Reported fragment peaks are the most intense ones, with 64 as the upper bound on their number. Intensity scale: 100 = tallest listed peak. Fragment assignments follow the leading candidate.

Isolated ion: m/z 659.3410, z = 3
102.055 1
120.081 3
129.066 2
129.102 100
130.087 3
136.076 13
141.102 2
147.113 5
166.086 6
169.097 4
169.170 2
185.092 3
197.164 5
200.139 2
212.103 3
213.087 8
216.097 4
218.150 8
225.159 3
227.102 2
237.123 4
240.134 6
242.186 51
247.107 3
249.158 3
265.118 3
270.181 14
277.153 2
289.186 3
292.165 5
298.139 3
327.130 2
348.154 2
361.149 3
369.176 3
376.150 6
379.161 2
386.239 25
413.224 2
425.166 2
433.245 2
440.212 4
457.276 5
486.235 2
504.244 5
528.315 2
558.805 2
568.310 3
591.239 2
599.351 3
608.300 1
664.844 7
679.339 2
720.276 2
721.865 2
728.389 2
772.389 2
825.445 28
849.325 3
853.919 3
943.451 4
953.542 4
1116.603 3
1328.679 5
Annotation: 102.055 imm E, 129.102 a1+, 130.087 y1-NH3+, 136.076 imm Y, 141.102 internal-AP-CO, 147.113 y1+, 169.097 internal-AP, 185.092 internal-PD-CO, 200.139 y2-H2O+, 212.103 internal-NP, 213.087 internal-PD, 216.097 internal-TN, 218.150 y2+, 227.102 internal-PE, 237.123 internal-YT-CO, 240.134 internal-AAP, 242.186 a2+, 247.107 internal-YT-H2O, 249.158 internal-LY-CO, 265.118 internal-YT, 270.181 b2+, 277.153 internal-LY, 289.186 y3+, 292.165 internal-YK, 298.139 internal-PEA, 327.130 internal-NPD, 361.149 internal-YTN-H2O, 369.176 internal-PEAA, 376.150 internal-PDY, 379.161 internal-YTN, 386.239 y4+, 413.224 y9++, 433.245 b3+, 440.212 internal-PEAAA, 457.276 y5+, 504.244 internal-PDYK, 528.315 y6+, 558.805 y11++, 599.351 y7+, 664.844 y13++, 721.865 y14++, 728.389 y8+, 772.389 y15++, 825.445 y9+, 853.919 y16++, 953.542 y10+, 1116.603 y11+, 1328.679 y13+
Shortlist:
1. (+57.02)-VLYTNPDYKPEAAAPAAK	70%
Measured neutral mass: 1975.001 Da

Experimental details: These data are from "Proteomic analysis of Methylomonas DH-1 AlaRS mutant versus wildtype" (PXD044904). The sample analysed here came from Methylomonas sp. Sample details: strain: DH-1; material: cells; medium: nitrate mineral salts medium with 20% methane. Enzyme used for proteolysis: trypsin. Acquisition details: instrument Q Exactive Plus, fragmentation HCD.